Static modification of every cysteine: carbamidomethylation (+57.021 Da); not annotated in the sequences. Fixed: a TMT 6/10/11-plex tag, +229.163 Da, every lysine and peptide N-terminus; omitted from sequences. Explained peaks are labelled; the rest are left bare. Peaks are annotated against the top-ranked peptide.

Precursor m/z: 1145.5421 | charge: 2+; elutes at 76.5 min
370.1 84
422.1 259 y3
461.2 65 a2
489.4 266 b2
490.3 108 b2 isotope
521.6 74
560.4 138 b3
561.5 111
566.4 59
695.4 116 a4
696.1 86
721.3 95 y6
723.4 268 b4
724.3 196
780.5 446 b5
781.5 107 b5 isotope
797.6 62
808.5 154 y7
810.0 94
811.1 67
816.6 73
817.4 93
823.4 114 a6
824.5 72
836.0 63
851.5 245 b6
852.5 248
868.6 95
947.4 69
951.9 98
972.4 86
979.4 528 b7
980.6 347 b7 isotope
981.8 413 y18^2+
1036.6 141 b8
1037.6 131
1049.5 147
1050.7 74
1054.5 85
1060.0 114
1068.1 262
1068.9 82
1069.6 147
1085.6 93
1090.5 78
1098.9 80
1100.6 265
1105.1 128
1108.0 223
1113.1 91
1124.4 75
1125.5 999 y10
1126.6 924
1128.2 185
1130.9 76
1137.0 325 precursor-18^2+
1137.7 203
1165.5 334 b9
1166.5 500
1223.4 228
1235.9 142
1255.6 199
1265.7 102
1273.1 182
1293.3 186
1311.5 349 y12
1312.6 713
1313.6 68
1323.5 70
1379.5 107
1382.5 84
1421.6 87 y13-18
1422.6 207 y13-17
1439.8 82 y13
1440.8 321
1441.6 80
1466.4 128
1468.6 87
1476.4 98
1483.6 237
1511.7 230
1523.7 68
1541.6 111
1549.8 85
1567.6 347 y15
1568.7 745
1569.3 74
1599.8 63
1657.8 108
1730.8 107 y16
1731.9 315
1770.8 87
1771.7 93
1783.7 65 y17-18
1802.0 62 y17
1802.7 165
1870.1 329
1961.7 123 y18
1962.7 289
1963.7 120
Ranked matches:
#1 VCAYGAQGEGPYSSLVSCR - 99%
PTMs: only the fixed ones
Elemental formula: C94[13C]4H153N26[15N]O32S2
Intensity explained: 37%
Bonds covered: 12 of 18
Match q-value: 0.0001
Organism: Homo sapiens
Observed mass: 2289.070 Da
Residues the ladder does not order: G10-Y12, S14-V16, S17-R19

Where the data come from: Sampled organism(s): Homo sapiens. Sample details: fraction: 5. Cleavage enzyme: trypsin. MS instrument: Orbitrap Fusion Lumos | fragmentation: CID. The fragment scans are low resolution (about ±0.5 m/z).